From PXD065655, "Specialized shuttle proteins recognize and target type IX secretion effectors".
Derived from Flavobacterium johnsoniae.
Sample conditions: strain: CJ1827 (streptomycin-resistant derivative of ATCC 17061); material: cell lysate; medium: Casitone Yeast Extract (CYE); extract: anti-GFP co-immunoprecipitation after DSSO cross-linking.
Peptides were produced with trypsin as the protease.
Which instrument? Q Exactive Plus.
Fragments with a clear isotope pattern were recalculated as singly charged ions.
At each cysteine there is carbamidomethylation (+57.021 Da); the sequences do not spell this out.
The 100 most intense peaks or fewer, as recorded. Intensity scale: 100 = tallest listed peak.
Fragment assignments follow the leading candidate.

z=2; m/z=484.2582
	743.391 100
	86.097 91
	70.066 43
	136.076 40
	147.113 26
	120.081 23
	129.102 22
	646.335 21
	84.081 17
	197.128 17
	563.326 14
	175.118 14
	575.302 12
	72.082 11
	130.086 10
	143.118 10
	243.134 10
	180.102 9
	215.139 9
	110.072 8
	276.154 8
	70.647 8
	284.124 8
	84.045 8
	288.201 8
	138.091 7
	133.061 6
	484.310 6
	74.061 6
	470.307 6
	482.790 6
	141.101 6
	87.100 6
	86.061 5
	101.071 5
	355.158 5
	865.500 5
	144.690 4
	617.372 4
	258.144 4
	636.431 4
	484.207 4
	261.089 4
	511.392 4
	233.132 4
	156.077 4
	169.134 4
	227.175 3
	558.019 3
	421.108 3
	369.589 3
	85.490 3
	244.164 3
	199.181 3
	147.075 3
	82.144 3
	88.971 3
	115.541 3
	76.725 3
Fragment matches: 147.113 y1 +K; 276.154 y2 +E; 575.302 y5 +DAI; 646.335 y6 +A; 743.391 y7 +P; 129.102 y1-H2O; 130.086 y1-NH3; 258.144 y2-H2O; 84.045 a1; 197.128 a2; 215.139 int. IE-CO; 243.134 int. IE; 284.124 int. PAD; 355.158 int. PADA; 70.066 imm P; 84.081 imm K-NH3; 86.097 imm L/I; 101.071 imm Q; 87.100 imm L/I M+1
Call: [-17.0265]-QLPADAIEK
How sure: firm
Modifications: cyclisation to pyroglutamate on the N-terminus; Calculated monoisotopic mass: 966.5022 Da; Mass error: -0.4 ppm; Matched intensity: 61%; Backbone bonds with an ion: 5 of 8; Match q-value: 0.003; Source protein: Outer membrane receptor for ferrienterochelin and colicins (SAMN05444388_102341, A0A1M5J1B1); Protein's organism: Flavobacterium johnsoniae; Precursor neutral mass: 966.502 Da